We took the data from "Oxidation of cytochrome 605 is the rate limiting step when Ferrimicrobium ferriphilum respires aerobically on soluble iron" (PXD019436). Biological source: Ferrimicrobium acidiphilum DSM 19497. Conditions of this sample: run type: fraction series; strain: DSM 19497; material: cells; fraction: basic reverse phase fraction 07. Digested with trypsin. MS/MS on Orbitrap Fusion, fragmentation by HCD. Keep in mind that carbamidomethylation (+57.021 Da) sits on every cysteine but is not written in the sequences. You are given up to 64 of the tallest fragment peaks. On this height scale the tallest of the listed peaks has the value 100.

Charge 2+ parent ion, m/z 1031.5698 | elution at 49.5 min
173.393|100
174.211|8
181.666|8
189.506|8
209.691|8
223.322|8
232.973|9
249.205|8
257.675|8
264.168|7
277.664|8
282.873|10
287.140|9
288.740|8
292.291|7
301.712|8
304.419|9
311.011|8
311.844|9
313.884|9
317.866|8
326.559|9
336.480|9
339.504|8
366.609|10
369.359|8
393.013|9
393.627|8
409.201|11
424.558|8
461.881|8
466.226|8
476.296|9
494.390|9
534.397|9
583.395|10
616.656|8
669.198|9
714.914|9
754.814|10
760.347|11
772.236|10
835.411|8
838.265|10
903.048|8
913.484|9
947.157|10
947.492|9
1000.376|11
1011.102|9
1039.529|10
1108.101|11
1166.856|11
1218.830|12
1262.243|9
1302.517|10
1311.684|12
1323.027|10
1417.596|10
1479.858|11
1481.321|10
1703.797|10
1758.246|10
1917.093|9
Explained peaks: no ion series assigned
Proposed peptide: unknown
Measured neutral mass: 2061.125 Da